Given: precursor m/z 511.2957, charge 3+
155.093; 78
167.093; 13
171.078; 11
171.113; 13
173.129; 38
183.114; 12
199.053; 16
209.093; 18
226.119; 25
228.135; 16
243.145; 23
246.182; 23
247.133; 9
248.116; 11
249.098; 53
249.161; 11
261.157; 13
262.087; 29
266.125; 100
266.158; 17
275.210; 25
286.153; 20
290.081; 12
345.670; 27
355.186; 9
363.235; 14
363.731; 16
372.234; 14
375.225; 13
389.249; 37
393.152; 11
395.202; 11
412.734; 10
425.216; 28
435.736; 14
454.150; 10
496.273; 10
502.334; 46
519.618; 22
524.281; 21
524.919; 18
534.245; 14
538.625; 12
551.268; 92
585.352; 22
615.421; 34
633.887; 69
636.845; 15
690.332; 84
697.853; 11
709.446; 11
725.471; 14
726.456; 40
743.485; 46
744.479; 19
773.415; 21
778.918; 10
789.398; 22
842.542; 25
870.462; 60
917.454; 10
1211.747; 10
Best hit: HQPGGGK[Formyl]VQIINKK
Match confidence: 90%
Other contenders: none
Molecular formula: C67H114N22O19 | Calculated monoisotopic mass: 1530.8631 Da | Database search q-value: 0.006 | Source protein: Microtubule-associated protein tau (MAPT, P10636) | Species: Homo sapiens
Explained peaks: internal QP (226.119); internal VQ (228.135); internal NK (243.145); b2-H2O+ (248.116); b2-NH3+ (249.098); b2+ (266.125); y2+ (275.210); b7++ (345.670); y6-NH3++ (363.731); y3+ (389.249); b8++ (395.202); internal PGGGK[Formyl] (425.216); y4+ (502.334); internal PGGGK[Formyl]V (524.281); b6+ (534.245); y11++ (585.352); y5+ (615.421); y12++ (633.887); b7+ (690.332); y6-NH3+ (726.456); y6+ (743.485); b8+ (789.398); y7+ (842.542); b9+ (917.454)

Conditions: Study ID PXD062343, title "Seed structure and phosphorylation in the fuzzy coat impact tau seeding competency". The analysed material came from Homo sapiens. Experimental condition: treatment: GSK3 beta + SAPK4 (MAPK13) + CK1 delta kinases. Cleaved with trypsin. Fragmentation: HCD; instrument: Orbitrap Exploris 480.